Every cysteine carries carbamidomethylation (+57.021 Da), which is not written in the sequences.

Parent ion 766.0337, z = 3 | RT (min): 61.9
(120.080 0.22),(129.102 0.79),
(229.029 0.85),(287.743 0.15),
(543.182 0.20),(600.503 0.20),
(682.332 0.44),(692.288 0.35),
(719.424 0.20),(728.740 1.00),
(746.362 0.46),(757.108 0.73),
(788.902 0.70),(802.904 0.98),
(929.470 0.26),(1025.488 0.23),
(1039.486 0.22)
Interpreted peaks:
682.332 b11(2+)
692.288 y6
746.362 b12(2+)
802.904 b13(2+)
1039.486 b17(2+)
Rank 1: KDRRYADLTEDQLPSCESL
How sure: weak, 60%

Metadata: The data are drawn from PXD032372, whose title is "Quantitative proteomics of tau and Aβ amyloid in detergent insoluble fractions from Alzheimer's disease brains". The sample under study is from Homo sapiens. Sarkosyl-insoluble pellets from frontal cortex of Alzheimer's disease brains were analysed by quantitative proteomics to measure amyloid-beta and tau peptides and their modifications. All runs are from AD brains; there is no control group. Experimental condition: material: frontal cortex; clinical group: Alzheimer's disease. Proteins were digested with Lys-N. MS2 spectra: HCD, acquired on Orbitrap Eclipse.